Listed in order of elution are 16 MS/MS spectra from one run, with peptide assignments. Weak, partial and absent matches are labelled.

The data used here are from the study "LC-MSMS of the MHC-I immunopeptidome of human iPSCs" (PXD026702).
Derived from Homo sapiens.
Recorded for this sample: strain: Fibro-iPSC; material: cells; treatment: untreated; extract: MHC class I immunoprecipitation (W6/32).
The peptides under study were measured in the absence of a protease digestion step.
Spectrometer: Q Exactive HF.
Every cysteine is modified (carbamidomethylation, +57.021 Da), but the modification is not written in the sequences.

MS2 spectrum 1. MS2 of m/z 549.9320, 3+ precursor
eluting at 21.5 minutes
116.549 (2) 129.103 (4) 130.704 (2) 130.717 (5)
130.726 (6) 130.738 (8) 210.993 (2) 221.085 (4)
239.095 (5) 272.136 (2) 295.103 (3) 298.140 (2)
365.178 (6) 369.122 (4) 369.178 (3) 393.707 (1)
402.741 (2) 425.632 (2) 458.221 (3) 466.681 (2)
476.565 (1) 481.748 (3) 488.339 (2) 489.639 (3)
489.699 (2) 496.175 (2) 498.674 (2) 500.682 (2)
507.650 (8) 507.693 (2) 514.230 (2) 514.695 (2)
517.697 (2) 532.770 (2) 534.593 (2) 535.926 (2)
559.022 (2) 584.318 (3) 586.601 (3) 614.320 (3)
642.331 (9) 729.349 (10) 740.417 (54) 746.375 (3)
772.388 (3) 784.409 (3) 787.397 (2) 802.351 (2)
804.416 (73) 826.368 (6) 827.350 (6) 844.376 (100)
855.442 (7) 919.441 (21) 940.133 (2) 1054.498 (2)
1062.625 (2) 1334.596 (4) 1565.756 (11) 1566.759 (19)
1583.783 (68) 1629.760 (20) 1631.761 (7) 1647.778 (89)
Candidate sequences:
#1 [+42.0106]-MQRRDDPAARM[+15.9949]SR [90%]
Molecular formula: C63H110N26O22S2 | Precursor mass error: +0.7 ppm | Species: Homo sapiens | Residues whose order the peaks leave open: M1-R3, P7-R13
Peaks accounted for: 365.178 (b(5)²⁺) | 393.707 (y(7)-H2O²⁺) | 458.221 (b(3)) | 614.320 (b(4)) | 729.349 (b(5)) | 740.417 (y(7)-CH4SO) | 787.397 (y(7)-NH3) | 804.416 (y(7)) | 826.368 (b(6)-H2O) | 827.350 (b(6)-NH3) | 844.376 (b(6)) | 855.442 (y(8)-CH4SO) | 919.441 (y(8)) | 1647.778 (p)

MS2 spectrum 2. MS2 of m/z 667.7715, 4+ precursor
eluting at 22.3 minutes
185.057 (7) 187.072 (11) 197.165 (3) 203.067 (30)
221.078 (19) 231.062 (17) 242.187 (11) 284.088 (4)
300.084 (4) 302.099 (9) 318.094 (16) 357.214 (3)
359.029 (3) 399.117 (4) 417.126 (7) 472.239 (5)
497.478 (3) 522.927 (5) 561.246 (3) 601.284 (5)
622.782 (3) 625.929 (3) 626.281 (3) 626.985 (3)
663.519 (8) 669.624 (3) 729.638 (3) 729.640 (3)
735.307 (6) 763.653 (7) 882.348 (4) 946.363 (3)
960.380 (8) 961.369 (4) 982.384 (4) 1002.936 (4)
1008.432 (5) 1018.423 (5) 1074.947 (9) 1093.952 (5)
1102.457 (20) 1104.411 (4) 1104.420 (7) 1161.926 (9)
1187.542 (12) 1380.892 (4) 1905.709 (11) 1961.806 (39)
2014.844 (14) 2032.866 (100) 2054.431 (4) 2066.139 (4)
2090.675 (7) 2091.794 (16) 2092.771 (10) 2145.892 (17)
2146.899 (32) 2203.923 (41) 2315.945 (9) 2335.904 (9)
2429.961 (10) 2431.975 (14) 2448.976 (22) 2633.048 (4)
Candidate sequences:
#1 IKDDEKEAEEGEDDRDSANGEDDS [90%]
Molecular formula: C102H158N30O54 | Precursor mass error: +1.1 ppm | Species: Homo sapiens | Residues whose order the peaks leave open: I1-K2, K6-E10, E12-S17, E21-D22, D23-S24
Peaks accounted for: 187.072 (EG internal) | 203.067 (y(2)-H2O) | 221.078 (y(2)) | 231.062 (DD internal) | 242.187 (b(2)) | 284.088 (GED-H2O internal) | 302.099 (GED internal) | 318.094 (y(3)-H2O) | 357.214 (b(3)) | 417.126 (GEDD internal) | 472.239 (b(4)) | 601.284 (b(5)) | 622.782 (b(11)²⁺) | 663.519 (p-NH3⁴⁺) | 735.307 (b(20)³⁺) | 1008.432 (b(18)-NH3²⁺) | 1093.952 (b(20)-NH3²⁺) | 1102.457 (b(20)²⁺) | 1187.542 (b(10)) | 1961.806 (b(17)) | 2014.844 (b(18)-H2O) | 2032.866 (b(18)) | 2146.899 (b(19)) | 2203.923 (b(20)) | 2315.945 (b(21)-NH3) | 2429.961 (b(22)-H2O)

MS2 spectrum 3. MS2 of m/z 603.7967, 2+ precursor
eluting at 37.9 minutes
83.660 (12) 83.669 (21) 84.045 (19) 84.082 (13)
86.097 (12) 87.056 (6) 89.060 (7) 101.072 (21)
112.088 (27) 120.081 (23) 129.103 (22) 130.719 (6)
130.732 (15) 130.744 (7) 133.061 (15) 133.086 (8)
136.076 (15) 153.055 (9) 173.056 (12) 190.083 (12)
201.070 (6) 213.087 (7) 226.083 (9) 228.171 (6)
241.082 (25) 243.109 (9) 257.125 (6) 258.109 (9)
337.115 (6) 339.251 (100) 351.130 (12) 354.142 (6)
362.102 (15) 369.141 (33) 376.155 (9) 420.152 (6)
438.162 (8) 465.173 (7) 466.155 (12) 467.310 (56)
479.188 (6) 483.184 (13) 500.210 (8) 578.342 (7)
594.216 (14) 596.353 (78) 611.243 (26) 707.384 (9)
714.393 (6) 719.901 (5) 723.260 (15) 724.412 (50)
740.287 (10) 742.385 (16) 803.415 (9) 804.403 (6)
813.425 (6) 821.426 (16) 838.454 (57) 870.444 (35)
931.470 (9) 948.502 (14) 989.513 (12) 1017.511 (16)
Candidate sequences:
#1 RAITDGQAGFGN [90%]
Molecular formula: C50H79N17O18 | Precursor mass error: -0.0 ppm | Species: Homo sapiens | Residues whose order the peaks leave open: R1-Q7
Peaks accounted for: 84.045 (imm(Q-NH3)) | 86.097 (imm(L/I)) | 87.056 (imm(N)) | 101.072 (imm(Q)) | 112.088 (imm(R-NH3)) | 120.081 (imm(F)) | 133.061 (y(1)) | 173.056 (y(2)-NH3) | 190.083 (y(2)) | 714.393 (a(7)) | 742.385 (b(7)) | 813.425 (b(8)) | 870.444 (b(9)) | 989.513 (a(10)) | 1017.511 (b(10))

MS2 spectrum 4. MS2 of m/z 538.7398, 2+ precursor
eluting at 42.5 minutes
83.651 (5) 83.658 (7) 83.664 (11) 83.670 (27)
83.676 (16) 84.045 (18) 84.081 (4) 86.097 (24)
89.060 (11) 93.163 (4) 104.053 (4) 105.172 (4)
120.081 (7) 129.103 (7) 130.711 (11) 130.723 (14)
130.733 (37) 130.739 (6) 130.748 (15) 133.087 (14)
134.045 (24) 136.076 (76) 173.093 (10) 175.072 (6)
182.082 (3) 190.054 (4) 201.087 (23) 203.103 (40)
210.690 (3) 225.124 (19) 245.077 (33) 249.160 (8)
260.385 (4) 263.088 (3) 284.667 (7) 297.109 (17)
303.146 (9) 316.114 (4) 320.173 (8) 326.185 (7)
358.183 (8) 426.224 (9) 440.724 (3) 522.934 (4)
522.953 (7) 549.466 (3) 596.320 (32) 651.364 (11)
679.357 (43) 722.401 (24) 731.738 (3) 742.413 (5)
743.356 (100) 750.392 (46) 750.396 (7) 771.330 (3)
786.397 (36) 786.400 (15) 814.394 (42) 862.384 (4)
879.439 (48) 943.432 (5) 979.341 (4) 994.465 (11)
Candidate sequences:
#1 YRLYM[+15.9949]AED [99%]
Molecular formula: C47H69N11O16S | Precursor mass error: +0.6 ppm | Species: Homo sapiens | Residues whose order the peaks leave open: Y1-R2, L3-Y4
Peaks accounted for: 84.045 (imm(E-H2O)) | 86.097 (imm(L/I)) | 104.053 (imm(M)) | 134.045 (y(1)) | 136.076 (imm(Y)) | 245.077 (y(2)-H2O) | 263.088 (y(2)) | 303.146 (b(2)-NH3) | 316.114 (y(3)-H2O) | 320.173 (b(2)) | 596.320 (b(4)) | 679.357 (b(5)-CH4SO) | 743.356 (b(5)) | 750.396 (b(6)-CH4SO) | 786.400 (a(6)) | 814.394 (b(6)) | 879.439 (b(7)-CH4SO) | 943.432 (b(7))

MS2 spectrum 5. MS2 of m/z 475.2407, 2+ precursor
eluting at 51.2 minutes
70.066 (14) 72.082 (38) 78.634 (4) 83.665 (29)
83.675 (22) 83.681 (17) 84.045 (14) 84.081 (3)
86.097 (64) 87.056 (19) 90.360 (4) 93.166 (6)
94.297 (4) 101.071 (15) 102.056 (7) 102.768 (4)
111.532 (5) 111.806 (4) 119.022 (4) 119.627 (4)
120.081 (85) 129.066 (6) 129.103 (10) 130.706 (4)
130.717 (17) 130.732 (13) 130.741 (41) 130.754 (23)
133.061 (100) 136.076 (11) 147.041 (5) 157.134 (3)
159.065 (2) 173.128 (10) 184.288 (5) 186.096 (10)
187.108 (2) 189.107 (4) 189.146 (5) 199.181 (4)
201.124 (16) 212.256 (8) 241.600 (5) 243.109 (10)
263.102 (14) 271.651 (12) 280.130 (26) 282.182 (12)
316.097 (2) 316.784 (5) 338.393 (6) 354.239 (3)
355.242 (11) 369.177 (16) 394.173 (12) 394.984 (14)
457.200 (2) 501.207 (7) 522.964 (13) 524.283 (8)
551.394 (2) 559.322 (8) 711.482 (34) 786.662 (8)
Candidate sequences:
#1 LSVGGQQFN [90%]
Molecular formula: C41H64N12O14 | Precursor mass error: +0.4 ppm | Species: Homo sapiens | Residues whose order the peaks leave open: L1-S2, V3-Q7
Peaks accounted for: 72.082 (imm(V)) | 84.045 (imm(Q-NH3)) | 86.097 (imm(L/I)) | 87.056 (imm(N)) | 101.071 (imm(Q)) | 120.081 (imm(F)) | 133.061 (y(1)) | 173.128 (a(2)) | 187.108 (SV internal) | 201.124 (b(2)) | 243.109 (GGQ internal) | 263.102 (y(2)-NH3) | 280.130 (y(2)) | 282.182 (b(3)-H2O) | 524.283 (b(6)-H2O)

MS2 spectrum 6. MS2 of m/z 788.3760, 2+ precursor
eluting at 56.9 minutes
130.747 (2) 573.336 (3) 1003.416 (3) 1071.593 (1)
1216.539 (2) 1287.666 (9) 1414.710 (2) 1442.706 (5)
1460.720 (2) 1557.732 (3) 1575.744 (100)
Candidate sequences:
#1 [+42.0106]-MDSEVQRDGRILD [90%]
Molecular formula: C63H106N20O25S | Precursor mass error: +1.0 ppm | Species: Homo sapiens | Residues whose order the peaks leave open: M1-D2, S3-E4, V5-D8, G9-R10
Peaks accounted for: 573.336 (y(5)) | 1003.416 (b(8)) | 1071.593 (y(9)) | 1216.539 (b(10)) | 1287.666 (y(11)) | 1414.710 (a(12)) | 1442.706 (b(12)) | 1575.744 (p)

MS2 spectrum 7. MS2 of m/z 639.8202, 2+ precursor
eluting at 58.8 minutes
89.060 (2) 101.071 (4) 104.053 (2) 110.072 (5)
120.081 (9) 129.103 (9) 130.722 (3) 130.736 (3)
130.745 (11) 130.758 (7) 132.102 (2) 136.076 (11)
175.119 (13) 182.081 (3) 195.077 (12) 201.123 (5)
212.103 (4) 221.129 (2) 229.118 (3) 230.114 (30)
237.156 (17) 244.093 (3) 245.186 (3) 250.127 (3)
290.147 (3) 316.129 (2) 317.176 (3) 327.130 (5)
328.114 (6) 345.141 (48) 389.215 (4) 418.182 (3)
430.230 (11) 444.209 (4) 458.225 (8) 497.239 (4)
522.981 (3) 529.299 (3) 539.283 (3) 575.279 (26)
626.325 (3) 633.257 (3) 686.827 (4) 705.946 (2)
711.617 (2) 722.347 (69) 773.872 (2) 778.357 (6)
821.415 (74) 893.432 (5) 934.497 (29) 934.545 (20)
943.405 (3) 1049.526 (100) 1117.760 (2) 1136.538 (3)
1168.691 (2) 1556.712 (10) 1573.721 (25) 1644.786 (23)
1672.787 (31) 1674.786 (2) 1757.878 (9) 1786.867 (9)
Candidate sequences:
#1 TQDIVFGEVDR [99%]
Molecular formula: C55H87N15O20 | Precursor mass error: +0.5 ppm | Species: Homo sapiens | Residues whose order the peaks leave open: T1-Q2, G7-E8
Peaks accounted for: 101.071 (imm(Q)) | 120.081 (imm(F)) | 175.119 (y(1)) | 201.123 (DI-CO internal) | 212.103 (b(2)-H2O) | 229.118 (DI internal) | 230.114 (b(2)) | 244.093 (QD internal) | 290.147 (y(2)) | 327.130 (b(3)-H2O) | 328.114 (b(3)-NH3) | 345.141 (b(3)) | 389.215 (y(3)) | 430.230 (a(4)) | 458.225 (b(4)) | 539.283 (b(5)-H2O) | 575.279 (y(5)) | 722.347 (y(6)) | 821.415 (y(7)) | 934.497 (y(8)) | 1049.526 (y(9))

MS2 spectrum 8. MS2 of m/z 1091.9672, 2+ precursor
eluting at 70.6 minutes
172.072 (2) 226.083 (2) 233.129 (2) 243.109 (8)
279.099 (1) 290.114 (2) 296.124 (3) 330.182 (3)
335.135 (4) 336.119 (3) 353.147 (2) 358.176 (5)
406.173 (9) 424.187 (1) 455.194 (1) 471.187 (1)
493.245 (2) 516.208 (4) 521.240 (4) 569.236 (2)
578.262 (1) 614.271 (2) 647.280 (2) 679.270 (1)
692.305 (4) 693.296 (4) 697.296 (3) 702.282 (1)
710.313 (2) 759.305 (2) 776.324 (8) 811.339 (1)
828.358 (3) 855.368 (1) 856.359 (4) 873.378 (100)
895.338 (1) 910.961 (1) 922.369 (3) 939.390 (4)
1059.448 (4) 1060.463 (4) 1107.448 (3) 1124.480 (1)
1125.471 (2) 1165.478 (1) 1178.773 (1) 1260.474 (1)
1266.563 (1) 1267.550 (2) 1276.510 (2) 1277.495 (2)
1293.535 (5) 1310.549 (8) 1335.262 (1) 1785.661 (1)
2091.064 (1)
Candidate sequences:
#1 NQYYQNQGQWPPYYGNY [99%]
Molecular formula: C102H127N25O30 | Precursor mass error: +0.8 ppm | Species: Homo sapiens | Residues whose order the peaks leave open: N1-Q2, G8-Q9, N16-Y17
Peaks accounted for: 172.072 (GN internal) | 226.083 (b(2)-NH3) | 243.109 (b(2)) | 279.099 (y(2)-NH3) | 296.124 (y(2)) | 335.135 (y(3)-H2O) | 336.119 (y(3)-NH3) | 353.147 (y(3)) | 358.176 (PPY internal) | 406.173 (b(3)) | 424.187 (PYY internal) | 455.194 (QYY internal) | 516.208 (y(4)) | 521.240 (PPYY internal) | 569.236 (b(4)) | 578.262 (PPYYG internal) | 679.270 (y(5)) | 692.305 (PPYYGN internal) | 697.296 (b(5)) | 759.305 (y(6)-NH3) | 776.324 (y(6)) | 811.339 (b(6)) | 856.359 (y(7)-NH3) | 873.378 (y(7)) | 922.369 (b(7)-NH3) | 939.390 (b(7)) | 1059.448 (y(8)) | 1107.448 (b(9)-NH3) | 1124.480 (b(9)) | 1293.535 (b(10)-NH3) | 1310.549 (b(10))

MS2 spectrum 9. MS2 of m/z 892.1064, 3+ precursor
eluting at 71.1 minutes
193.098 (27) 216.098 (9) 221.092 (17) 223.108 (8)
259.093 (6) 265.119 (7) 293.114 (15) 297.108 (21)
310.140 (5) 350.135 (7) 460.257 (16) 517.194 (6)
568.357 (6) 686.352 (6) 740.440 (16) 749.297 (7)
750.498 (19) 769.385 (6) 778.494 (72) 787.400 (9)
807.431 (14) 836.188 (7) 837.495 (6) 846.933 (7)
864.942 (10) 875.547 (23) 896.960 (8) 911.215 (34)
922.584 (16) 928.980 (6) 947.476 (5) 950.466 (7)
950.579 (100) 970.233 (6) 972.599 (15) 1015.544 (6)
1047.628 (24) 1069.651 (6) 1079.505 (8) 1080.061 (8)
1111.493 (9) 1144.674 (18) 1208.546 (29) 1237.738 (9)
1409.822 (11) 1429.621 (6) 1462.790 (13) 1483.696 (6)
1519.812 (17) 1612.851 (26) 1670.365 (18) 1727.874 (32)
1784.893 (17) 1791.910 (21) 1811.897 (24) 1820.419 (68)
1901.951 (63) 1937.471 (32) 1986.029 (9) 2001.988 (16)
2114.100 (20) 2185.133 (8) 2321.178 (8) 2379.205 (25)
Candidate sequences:
#1 TAGIQRIPLPPPPAPETYEEYGYD [90%]
Molecular formula: C123H180N28O39 | Precursor mass error: +0.4 ppm | Species: Homo sapiens | Residues whose order the peaks leave open: T1-I7, P12-A14, P15-E20, Y23-D24
Peaks accounted for: 297.108 (y(2)) | 517.194 (y(4)) | 740.440 (b(7)) | 837.495 (b(8)) | 922.584 (a(9)) | 950.579 (b(9)) | 1047.628 (b(10)) | 1144.674 (b(11)) | 1409.822 (b(14)) | 2321.178 (b(21))

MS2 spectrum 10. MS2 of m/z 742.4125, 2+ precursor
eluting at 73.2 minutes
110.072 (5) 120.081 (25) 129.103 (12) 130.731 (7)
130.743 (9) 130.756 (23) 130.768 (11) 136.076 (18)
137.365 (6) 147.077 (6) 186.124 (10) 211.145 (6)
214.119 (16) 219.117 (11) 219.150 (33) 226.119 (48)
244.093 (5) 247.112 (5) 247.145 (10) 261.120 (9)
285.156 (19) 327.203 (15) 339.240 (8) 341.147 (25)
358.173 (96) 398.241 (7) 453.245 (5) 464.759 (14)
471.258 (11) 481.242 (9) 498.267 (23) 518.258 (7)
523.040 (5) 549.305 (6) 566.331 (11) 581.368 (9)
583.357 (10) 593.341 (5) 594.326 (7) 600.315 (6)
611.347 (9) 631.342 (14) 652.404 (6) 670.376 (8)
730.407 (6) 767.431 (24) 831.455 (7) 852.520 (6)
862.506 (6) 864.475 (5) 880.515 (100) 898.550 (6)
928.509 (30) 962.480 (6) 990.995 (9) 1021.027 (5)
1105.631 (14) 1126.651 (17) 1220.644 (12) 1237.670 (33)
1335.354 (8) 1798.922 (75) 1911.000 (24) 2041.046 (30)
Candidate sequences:
#1 FVPLKELADLPQN [90%]
Molecular formula: C69H110N16O20 | Precursor mass error: +1.5 ppm | Species: Homo sapiens | Residues whose order the peaks leave open: F1-V2, P3-D9, Q12-N13
Peaks accounted for: 120.081 (imm(F)) | 219.150 (a(2)) | 244.093 (y(2)-NH3) | 247.145 (b(2)) | 261.120 (y(2)) | 339.240 (PLK internal) | 341.147 (y(3)-NH3) | 358.173 (y(3)) | 453.245 (y(4)-H2O) | 471.258 (y(4)) | 581.368 (PLKEL internal) | 652.404 (PLKELA internal) | 1126.651 (b(10)) | 1220.644 (y(11)-NH3) | 1237.670 (y(11))

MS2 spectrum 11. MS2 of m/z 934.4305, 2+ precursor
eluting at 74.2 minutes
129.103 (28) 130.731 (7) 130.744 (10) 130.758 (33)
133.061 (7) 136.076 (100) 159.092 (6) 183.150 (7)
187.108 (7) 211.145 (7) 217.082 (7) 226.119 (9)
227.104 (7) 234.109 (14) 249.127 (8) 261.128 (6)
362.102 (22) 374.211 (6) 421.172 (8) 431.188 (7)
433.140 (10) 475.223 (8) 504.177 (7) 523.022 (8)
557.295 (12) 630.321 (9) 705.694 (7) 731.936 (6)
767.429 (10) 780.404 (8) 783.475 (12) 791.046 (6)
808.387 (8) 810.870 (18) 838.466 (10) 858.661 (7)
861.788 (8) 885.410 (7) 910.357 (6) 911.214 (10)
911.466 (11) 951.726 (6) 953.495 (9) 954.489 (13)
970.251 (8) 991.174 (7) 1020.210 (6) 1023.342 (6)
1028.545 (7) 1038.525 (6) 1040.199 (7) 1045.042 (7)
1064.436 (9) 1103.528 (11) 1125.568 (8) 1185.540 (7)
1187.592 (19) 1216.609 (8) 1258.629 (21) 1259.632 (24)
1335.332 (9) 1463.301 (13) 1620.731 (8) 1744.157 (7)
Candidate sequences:
#1 LKADEPIADYAAMDDVM [90%]
Molecular formula: C80H126N18O29S2 | Precursor mass error: +4.5 ppm | Species: Homo sapiens | Residues whose order the peaks leave open: L1-E5, P6-I7, Y10-A11, M13-D15, V16-M17
Peaks accounted for: 136.076 (imm(Y)) | 249.127 (y(2)) | 362.102 (MDD internal) | 421.172 (ADYA internal) | 433.140 (AMDD internal) | 557.295 (b(5)) | 767.429 (b(7)) | 838.466 (b(8)) | 953.495 (b(9)) | 1187.592 (b(11)) | 1258.629 (b(12)) | 1259.632 (b(12)+i)

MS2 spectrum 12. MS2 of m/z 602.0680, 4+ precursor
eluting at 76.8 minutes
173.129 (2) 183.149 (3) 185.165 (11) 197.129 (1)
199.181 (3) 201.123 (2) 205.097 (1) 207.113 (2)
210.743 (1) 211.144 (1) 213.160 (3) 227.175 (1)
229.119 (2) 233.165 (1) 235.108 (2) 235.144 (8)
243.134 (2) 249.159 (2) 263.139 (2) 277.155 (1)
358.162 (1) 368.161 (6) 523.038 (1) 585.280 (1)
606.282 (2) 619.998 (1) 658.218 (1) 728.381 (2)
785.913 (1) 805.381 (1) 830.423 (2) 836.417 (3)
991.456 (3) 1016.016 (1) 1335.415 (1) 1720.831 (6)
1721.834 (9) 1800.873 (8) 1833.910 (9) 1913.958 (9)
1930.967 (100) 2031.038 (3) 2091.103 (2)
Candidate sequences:
#1 VLYVPSMGFCILVAHGWQKIS [60%]
#2 something unlisted [40%]
Peaks accounted for: 185.165 (a(2)) | 197.129 (VP internal) | 199.181 (IL-CO internal) | 201.123 (y(2)-H2O) | 205.097 (GF internal) | 213.160 (b(2)) | 227.175 (IL internal) | 235.144 (YV-CO internal) | 249.159 (LY-CO internal) | 263.139 (YV internal) | 277.155 (LY internal) | 1833.910 (y(16)) | 1913.958 (y(17)-NH3) | 1930.967 (b(17))

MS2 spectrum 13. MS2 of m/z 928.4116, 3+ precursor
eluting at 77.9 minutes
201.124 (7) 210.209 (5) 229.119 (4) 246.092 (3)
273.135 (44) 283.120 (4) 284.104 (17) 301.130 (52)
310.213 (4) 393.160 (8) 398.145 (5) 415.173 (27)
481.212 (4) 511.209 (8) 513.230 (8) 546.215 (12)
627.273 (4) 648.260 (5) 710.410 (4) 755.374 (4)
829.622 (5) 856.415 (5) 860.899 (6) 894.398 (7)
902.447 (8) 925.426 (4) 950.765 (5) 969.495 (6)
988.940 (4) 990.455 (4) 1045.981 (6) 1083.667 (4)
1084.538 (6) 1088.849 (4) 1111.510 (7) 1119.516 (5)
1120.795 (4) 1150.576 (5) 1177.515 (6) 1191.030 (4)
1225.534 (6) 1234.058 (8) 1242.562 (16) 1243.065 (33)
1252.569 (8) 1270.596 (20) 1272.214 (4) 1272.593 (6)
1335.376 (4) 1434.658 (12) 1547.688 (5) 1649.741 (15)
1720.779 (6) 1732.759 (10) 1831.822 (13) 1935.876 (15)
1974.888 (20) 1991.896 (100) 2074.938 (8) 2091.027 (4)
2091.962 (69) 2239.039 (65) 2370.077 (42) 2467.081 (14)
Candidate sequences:
#1 NWNMFVGSQATNYGEDLTKNHDEL [90%]
Molecular formula: C120H175N33O42S | Precursor mass error: -5.9 ppm | Species: Homo sapiens | Residues whose order the peaks leave open: N1-W2, G7-T11, N12-Y13, G14-E15, H21-L24
Peaks accounted for: 201.124 (DL-CO internal) | 229.119 (DL internal) | 246.092 (NM internal) | 273.135 (a(2)) | 283.120 (b(2)-H2O) | 284.104 (b(2)-NH3) | 301.130 (b(2)) | 393.160 (NMF internal) | 398.145 (b(3)-NH3) | 415.173 (b(3)) | 513.230 (y(4)) | 546.215 (b(4)) | 627.273 (y(5)) | 755.374 (y(6)) | 856.415 (y(7)) | 969.495 (y(8)) | 1045.981 (y(19)²⁺) | 1084.538 (y(9)) | 1119.516 (y(20)²⁺) | 1252.569 (y(11)-H2O) | 1270.596 (y(11)) | 1547.688 (y(13)) | 1974.888 (y(18)-NH3) | 1991.896 (y(18))

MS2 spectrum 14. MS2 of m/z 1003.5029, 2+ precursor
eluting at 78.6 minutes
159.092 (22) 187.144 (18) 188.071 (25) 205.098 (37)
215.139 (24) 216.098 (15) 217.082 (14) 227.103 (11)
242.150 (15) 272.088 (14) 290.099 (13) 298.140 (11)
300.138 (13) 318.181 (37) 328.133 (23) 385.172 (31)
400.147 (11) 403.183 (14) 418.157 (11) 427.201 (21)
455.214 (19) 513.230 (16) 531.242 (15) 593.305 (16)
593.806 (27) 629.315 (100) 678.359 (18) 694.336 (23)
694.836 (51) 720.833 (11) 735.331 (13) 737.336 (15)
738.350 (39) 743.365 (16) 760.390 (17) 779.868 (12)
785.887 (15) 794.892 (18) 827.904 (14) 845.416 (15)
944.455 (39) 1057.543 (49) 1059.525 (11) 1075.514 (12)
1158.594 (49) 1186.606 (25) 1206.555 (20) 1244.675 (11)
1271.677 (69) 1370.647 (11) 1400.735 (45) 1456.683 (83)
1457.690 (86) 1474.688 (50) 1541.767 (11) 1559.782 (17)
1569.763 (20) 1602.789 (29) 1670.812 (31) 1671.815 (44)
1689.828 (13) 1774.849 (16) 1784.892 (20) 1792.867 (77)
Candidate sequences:
#1 LTPSNFNREVIQSDSLW [90%]
Molecular formula: C89H136N24O29 | Precursor mass error: +0.4 ppm | Species: Homo sapiens | Residues whose order the peaks leave open: L1-T2, P3-E9, Q12-S15
Peaks accounted for: 159.092 (imm(W)) | 187.144 (a(2)) | 205.098 (y(1)) | 215.139 (b(2)) | 272.088 (SDS-H2O internal) | 290.099 (SDS internal) | 318.181 (y(2)) | 403.183 (SDSL internal) | 418.157 (QSDS internal) | 735.331 (y(6)) | 1059.525 (b(9)) | 1158.594 (b(10)) | 1271.677 (b(11)) | 1670.812 (b(15)-H2O) | 1671.815 (b(15)-NH3) | 1774.849 (y(15)-NH3) | 1784.892 (b(16)-NH3)

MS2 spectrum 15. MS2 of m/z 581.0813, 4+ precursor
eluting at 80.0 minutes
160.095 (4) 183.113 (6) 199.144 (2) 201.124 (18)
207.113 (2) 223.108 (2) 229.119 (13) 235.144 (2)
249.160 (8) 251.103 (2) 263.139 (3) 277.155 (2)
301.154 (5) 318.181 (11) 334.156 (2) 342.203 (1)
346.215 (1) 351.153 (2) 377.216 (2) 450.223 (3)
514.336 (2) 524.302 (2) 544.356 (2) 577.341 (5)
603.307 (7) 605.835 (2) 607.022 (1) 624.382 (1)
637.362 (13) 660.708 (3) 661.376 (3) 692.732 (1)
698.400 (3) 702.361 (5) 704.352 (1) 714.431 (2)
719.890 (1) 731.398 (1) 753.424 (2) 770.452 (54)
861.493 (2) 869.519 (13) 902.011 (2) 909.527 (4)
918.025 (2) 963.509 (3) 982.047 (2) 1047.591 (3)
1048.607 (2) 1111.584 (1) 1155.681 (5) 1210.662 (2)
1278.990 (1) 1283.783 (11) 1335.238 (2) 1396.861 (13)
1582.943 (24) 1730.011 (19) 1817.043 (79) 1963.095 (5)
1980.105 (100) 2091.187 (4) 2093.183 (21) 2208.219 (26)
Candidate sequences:
#1 LDIYSFWLKSAKVPERKLQ [99%]
Molecular formula: C110H173N27O28 | Precursor mass error: +0.8 ppm | Species: Homo sapiens | Residues whose order the peaks leave open: S10-K12, P14-E15, R16-Q19
Peaks accounted for: 201.124 (a(2)) | 223.108 (YS-CO internal) | 229.119 (b(2)) | 249.160 (IY-CO internal) | 251.103 (YS internal) | 277.155 (IY internal) | 334.156 (FW internal) | 342.203 (b(3)) | 377.216 (y(6)-NH3²⁺) | 544.356 (y(4)) | 577.341 (y(14)³⁺) | 624.382 (PERKL internal) | 660.708 (y(16)³⁺) | 698.400 (y(17)³⁺) | 753.424 (y(6)-NH3) | 770.452 (y(6)) | 869.519 (y(7)) | 982.047 (y(16)-NH3²⁺) | 1155.681 (y(10)) | 1283.783 (y(11)) | 1396.861 (y(12)) | 1582.943 (y(13)) | 1730.011 (y(14)) | 1817.043 (y(15)) | 1963.095 (y(16)-NH3) | 1980.105 (y(16)) | 2093.183 (y(17)) | 2208.219 (y(18))

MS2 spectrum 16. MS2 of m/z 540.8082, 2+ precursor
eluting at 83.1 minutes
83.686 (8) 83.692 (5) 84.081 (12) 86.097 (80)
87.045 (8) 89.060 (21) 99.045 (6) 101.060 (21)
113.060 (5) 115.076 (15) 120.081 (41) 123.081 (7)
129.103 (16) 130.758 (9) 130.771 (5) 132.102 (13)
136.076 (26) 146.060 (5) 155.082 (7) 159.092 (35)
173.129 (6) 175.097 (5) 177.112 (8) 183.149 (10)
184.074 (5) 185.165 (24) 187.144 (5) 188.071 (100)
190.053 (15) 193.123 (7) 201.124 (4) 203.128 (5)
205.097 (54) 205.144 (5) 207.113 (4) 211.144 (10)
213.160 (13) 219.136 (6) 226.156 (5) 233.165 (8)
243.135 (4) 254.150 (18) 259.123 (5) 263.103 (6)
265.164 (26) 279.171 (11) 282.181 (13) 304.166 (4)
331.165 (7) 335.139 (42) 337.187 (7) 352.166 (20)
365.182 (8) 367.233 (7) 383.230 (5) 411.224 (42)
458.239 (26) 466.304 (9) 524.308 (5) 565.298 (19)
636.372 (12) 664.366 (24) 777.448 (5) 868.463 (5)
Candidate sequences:
#1 LVPLAEPGVW [90%]
Molecular formula: C53H81N11O13 | Precursor mass error: +0.3 ppm | Species: Homo sapiens | Residues whose order the peaks leave open: L1-V2, P3-E6, P7-G8
Peaks accounted for: 86.097 (imm(L/I)) | 159.092 (imm(W)) | 185.165 (a(2)) | 205.097 (y(1)) | 213.160 (b(2)) | 254.150 (PGV internal) | 282.181 (PLA internal) | 304.166 (y(2)) | 411.224 (PLAE internal) | 458.239 (y(4)) | 565.298 (PLAEPG internal) | 777.448 (b(8)) | 868.463 (y(8))